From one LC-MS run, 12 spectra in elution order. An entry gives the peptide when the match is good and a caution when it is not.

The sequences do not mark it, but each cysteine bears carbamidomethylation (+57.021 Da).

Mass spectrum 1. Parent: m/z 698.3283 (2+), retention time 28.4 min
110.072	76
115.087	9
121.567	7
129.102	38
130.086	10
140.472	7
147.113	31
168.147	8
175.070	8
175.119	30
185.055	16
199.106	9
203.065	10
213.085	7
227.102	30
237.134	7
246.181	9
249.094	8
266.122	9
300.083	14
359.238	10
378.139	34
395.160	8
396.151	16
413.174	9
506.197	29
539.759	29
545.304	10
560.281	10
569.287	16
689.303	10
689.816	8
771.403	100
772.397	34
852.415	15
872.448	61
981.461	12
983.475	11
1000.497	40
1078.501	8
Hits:
1. EEHQTPEGEALR (almost certain, 98%)
Formula: C57H90N18O23 | Explained intensity: 60%
Peak identities:
175.119 → y1
359.238 → y3
545.304 → y5
771.403 → y7
872.448 → y8
1000.497 → y9
569.287 → y10++
396.151 → b3
983.475 → y9-NH3
560.281 → y10-H2O++
378.139 → b3-H2O
506.197 → b4-H2O
689.816 → prec-NH3++
199.106 → int(TP)
227.102 → int(PE)
110.072 → imm(H)

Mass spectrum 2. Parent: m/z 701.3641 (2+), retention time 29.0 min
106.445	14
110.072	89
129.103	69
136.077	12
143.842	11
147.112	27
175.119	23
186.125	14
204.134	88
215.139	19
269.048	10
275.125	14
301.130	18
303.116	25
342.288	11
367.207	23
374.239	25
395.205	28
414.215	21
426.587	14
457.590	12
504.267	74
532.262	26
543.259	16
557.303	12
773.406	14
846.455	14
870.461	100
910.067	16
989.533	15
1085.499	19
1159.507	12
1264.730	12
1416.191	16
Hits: unidentified

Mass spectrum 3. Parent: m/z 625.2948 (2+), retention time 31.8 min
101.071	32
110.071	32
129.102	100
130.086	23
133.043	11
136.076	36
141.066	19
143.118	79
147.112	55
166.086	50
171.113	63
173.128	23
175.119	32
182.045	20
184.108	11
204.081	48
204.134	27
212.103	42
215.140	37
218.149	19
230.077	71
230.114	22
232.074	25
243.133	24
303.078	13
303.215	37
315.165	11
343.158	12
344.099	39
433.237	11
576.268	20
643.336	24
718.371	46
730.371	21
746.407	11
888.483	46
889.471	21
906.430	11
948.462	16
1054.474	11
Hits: unassigned

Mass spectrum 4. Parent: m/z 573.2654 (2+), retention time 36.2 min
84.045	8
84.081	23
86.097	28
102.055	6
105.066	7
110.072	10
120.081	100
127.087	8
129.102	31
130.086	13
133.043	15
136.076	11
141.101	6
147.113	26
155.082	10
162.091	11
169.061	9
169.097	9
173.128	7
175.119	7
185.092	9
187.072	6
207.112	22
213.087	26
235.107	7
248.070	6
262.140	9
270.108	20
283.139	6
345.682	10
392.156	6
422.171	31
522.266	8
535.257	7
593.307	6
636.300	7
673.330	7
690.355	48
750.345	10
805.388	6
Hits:
1. EGGPDPANNFK (almost certain, 98%)
Formula: C49H72N14O18 | Explained intensity: 66%
Peak identities:
147.113 → y1
522.266 → y4
593.307 → y5
690.355 → y6
345.682 → y6++
805.388 → y7
187.072 → b2
129.102 → y1-H2O
130.086 → y1-NH3
673.330 → y6-NH3
169.061 → b2-H2O
102.055 → a1
127.087 → int(GP-CO)
141.101 → int(PA-CO)
155.082 → int(GP)
169.097 → int(PA)
185.092 → int(PD-CO)
213.087 → int(PD)
270.108 → int(GPD)
283.139 → int(PAN)
84.045 → imm(E-H2O)
84.081 → imm(K-NH3)
120.081 → imm(F)
Probably mixed in: FSCNTICDK, 2+, precursor 572.74. Ions: b2 235.107, y2 262.140, y3 422.171, y4 535.257, y5 636.300, y6 750.345

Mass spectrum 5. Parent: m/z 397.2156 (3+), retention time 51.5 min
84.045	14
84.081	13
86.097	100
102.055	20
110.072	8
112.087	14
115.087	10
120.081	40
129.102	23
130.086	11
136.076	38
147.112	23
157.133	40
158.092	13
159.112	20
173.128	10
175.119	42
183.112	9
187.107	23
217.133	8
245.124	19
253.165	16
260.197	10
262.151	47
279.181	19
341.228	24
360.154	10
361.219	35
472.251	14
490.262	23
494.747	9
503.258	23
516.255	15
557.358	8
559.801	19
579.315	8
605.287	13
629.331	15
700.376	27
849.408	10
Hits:
1. ALREMVLDSR (highly likely, 85%)
Formula: C49H88N16O16S | Explained intensity: 57%
Peak identities:
175.119 → y1
262.151 → y2
490.262 → y4
849.408 → y7
503.258 → y8++
559.801 → y9++
341.228 → b3
700.376 → b6
158.092 → y1-NH3
245.124 → y2-NH3
360.154 → y3-NH3
472.251 → y4-H2O
494.747 → y8-NH3++
157.133 → a2
516.255 → int(REMV)
84.045 → imm(E-H2O)
86.097 → imm(L/I)
102.055 → imm(E)
112.087 → imm(R-NH3)

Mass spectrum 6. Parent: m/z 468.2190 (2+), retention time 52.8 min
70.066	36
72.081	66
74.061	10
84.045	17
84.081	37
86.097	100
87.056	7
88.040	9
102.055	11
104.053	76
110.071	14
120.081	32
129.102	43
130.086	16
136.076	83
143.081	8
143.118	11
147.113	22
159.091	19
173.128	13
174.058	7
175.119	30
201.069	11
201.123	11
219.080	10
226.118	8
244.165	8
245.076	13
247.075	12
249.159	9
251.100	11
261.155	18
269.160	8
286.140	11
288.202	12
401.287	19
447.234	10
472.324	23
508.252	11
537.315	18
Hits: no reliable match

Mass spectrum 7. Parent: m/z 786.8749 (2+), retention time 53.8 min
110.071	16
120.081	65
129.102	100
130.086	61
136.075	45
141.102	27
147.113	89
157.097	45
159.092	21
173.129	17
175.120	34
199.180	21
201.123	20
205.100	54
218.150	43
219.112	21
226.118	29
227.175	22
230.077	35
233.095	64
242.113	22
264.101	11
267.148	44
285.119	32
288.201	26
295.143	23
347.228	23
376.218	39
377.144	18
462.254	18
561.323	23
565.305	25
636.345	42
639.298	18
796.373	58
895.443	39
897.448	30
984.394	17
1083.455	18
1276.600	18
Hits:
1. APQCAGVIHTDFEK (less likely, 35%)
2. KMSGGQSGYELSEAK selected as M+1 (less likely, 20%)
More than one peptide fits the precursor and some of the fragments.
Peak identities (first sequence):
147.113 → y1
639.298 → y5
1276.600 → y11
129.102 → y1-H2O
130.086 → y1-NH3
141.102 → a2
110.071 → imm(H)
120.081 → imm(F)

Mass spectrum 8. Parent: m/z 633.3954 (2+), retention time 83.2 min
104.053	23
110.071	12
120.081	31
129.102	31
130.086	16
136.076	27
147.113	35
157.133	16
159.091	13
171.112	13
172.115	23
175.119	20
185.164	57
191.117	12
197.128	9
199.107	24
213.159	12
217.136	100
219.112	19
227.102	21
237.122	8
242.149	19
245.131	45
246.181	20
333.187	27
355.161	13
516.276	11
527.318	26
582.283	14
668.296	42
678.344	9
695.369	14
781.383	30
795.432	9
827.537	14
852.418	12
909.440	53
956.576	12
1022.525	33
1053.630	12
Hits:
1. VIPEQNLLIVK (highly likely, 90%)
Formula: C59H104N14O16 | Explained intensity: 29%
Peak identities:
147.113 → y1
246.181 → y2
827.537 → y7
956.576 → y8
1053.630 → y9
527.318 → y9++
213.159 → b2
129.102 → y1-H2O
130.086 → y1-NH3
185.164 → a2
355.161 → int(PEQ)
582.283 → int(PEQNL)
695.369 → int(PEQNLL)

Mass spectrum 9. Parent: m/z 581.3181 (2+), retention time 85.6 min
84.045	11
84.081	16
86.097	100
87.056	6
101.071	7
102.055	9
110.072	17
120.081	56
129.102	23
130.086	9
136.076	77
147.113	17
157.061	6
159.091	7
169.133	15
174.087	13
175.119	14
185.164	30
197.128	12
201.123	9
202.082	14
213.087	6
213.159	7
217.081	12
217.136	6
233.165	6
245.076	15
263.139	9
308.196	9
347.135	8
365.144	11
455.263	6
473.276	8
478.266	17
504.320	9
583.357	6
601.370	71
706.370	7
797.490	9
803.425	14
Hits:
1. NSYPVPPIFK (more likely than not, 80%)
Peak identities:
147.113 → y1
504.320 → y4
601.370 → y5
797.490 → y7
202.082 → b2
365.144 → b3
129.102 → y1-H2O
130.086 → y1-NH3
347.135 → b3-H2O
87.056 → a1
174.087 → a2
169.133 → int(PV-CO)
197.128 → int(PV)
308.196 → int(PPI)
455.263 → int(PPIF)
84.081 → imm(K-NH3)
86.097 → imm(L/I)
120.081 → imm(F)
136.076 → imm(Y)

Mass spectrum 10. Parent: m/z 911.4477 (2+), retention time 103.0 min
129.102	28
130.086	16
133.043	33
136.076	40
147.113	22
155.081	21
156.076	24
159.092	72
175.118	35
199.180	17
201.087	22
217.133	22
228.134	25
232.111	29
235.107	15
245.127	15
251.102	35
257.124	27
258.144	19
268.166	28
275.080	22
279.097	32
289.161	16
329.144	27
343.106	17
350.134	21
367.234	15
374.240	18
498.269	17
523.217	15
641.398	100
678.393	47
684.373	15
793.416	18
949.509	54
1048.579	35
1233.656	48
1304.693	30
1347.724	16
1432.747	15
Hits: unknown

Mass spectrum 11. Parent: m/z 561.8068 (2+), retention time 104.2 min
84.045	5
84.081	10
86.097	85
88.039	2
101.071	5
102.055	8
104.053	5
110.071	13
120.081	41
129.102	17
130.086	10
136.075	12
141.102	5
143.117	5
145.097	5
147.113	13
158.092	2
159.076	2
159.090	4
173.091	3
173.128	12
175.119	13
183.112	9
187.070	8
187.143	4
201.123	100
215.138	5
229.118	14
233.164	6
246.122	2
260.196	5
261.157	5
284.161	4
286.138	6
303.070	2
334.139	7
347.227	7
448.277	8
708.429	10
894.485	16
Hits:
1. DLGEFLTSIK (highly likely, 95%)
Formula: C51H83N11O17 | Explained intensity: 80%
Peak identities:
147.113 → y1
260.196 → y2
347.227 → y3
448.277 → y4
708.429 → y6
894.485 → y8
229.118 → b2
286.138 → b3
129.102 → y1-H2O
130.086 → y1-NH3
88.039 → a1
201.123 → a2
159.076 → int(GE-CO)
187.070 → int(GE)
187.143 → int(LT-CO)
215.138 → int(LT)
233.164 → int(FL-CO)
261.157 → int(FL)
334.139 → int(GEF)
84.045 → imm(E-H2O)
84.081 → imm(K-NH3)
86.097 → imm(L/I)
102.055 → imm(E)
120.081 → imm(F)

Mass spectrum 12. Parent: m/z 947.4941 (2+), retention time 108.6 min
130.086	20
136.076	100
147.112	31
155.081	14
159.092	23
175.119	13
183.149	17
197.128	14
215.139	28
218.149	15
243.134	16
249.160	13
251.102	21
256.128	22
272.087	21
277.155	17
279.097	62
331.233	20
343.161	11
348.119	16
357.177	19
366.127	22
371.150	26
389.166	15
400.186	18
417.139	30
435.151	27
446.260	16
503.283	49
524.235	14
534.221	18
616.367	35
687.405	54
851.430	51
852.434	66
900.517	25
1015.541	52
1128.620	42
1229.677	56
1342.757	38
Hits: unidentified

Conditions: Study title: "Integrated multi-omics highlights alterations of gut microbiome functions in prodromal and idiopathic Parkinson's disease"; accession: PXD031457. Multi-omics study (metagenomics, metatranscriptomics, metabolomics and metaproteomics) of fecal microbiomes from people with Parkinson's disease, people with idiopathic REM sleep behaviour disorder (a prodrome of Parkinson's disease) and healthy controls. These runs are label-free metaproteomics of stool samples, aimed at functional differences of the gut microbiome between the groups. Sample conditions: organism: human gut metagenome; material: feces. Digestion was done with trypsin. Spectrometer: Q Exactive HF.